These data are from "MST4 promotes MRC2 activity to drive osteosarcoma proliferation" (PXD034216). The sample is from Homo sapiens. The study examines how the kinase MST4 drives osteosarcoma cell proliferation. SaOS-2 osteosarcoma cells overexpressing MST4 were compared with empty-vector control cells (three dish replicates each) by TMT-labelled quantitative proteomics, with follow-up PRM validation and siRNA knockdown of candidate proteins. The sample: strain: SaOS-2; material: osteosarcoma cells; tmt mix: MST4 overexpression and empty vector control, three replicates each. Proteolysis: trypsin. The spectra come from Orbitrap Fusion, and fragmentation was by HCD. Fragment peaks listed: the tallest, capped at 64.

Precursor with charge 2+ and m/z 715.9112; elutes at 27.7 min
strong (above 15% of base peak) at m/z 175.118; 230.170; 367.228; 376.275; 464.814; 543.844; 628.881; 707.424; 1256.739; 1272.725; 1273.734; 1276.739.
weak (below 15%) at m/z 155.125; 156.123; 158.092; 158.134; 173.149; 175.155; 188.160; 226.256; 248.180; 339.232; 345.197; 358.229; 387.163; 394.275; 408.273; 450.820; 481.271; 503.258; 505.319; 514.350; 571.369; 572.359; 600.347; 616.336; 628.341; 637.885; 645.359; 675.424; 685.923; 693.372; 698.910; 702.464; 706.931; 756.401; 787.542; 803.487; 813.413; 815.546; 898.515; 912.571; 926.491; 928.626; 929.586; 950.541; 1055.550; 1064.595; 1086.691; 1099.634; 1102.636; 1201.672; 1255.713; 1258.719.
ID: [TMT6plex]-HNFQGIEK[TMT6plex] - 0.99
Molecular formula: C59[13C]8H105N15[15N]2O17
Calculated monoisotopic mass: 1429.8083 Da
Intensity explained: 29%
Backbone bonds with an ion: 7 of 7
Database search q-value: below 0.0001
From protein: Exocyst complex component 2 (EXOC2, Q96KP1)
Residues: 736-743
Protein's organism: Homo sapiens
Neutral mass: 1429.808 Da
Order taken from the database: none
Marked peaks: 230.170 is tag ion | 376.275 is y1 | 367.228 is b1 | 1064.595 is y7 | 675.424 is y4 | 505.319 is y2 | 481.271 is b2 | 628.341 is b3 | 339.232 is a1 | 950.541 is y6 | 600.347 is a3 | 813.413 is b5 | 803.487 is y5 | 926.491 is b6 | 1055.550 is b7 | 756.401 is b4 | 898.515 is a6